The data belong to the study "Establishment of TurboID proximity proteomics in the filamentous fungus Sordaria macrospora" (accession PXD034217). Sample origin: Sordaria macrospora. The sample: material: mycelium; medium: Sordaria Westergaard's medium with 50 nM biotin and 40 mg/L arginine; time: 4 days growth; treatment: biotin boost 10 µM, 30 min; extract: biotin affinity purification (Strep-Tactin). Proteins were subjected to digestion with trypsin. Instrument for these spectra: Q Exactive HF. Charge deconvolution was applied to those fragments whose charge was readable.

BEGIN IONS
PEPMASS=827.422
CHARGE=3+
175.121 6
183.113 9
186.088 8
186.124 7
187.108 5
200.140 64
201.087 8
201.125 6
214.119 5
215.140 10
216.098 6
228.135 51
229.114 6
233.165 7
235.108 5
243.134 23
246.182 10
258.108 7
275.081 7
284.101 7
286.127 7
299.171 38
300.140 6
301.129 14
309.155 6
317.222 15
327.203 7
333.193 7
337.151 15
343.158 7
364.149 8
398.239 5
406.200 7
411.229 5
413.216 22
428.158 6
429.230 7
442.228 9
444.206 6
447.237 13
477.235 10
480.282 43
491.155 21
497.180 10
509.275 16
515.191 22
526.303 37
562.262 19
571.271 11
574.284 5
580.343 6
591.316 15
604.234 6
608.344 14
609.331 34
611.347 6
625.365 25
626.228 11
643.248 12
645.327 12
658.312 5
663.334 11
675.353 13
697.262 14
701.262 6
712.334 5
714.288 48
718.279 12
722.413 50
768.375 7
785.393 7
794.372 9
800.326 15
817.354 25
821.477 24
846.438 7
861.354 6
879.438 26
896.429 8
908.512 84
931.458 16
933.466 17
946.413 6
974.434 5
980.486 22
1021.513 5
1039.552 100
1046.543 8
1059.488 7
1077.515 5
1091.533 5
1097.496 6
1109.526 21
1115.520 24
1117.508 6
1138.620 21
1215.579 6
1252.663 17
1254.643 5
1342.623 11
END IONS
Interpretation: NIANLVC[Carbamidomethyl]NTDLNVMSVIEYAVK - 0.99
Mods: carbamidomethylation on C7
Calculated mass: 2479.2451 Da
Intensity explained: 58%
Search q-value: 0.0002
Source protein: Carbonic anhydrase (cas2, C1L336)
Position in protein: 138-159
Taxon: Sordaria macrospora
Identified fragments:
| m/z | ion |
|---|---|
| 186.088 | int(AN) |
| 186.124 | int(NV-28) |
| 187.108 | int(SV) |
| 200.140 | a2 |
| 214.119 | int(NV) |
| 215.140 | int(IE-28) |
| 216.098 | int(NT) |
| 228.135 | b2 |
| 235.108 | int(YA) |
| 243.134 | int(IE) |
| 246.182 | y2 |
| 275.081 | int(C[Carbamidomethyl]N) |
| 299.171 | b3 |
| 317.222 | y3 |
| 327.203 | int(NLV) |
| 364.149 | int(EYA) |
| 398.239 | int(ANLV) |
| 406.200 | int(IEY) |
| 413.216 | b4 |
| 442.228 | int(DLNV) |
| 444.206 | int(NTDL) |
| 477.235 | int(IEYA) |
| 480.282 | y4 |
| 491.155 | int(C[Carbamidomethyl]NTD) |
| 509.275 | b5-17 |
| 526.303 | b5 |
| 591.316 | y5-18 |
| 608.344 | b6-17 |
| 609.331 | y5 |
| 625.365 | b6 |
| 722.413 | y6 |
| 768.375 | b7-17 |
| 785.393 | b7 |
| 821.477 | y7 |
| 908.512 | y8 |
| 1039.552 | y9 |
| 1097.496 | b10-18 |
| 1115.520 | b10 |
| 1138.620 | y10 |
| 1252.663 | y11 |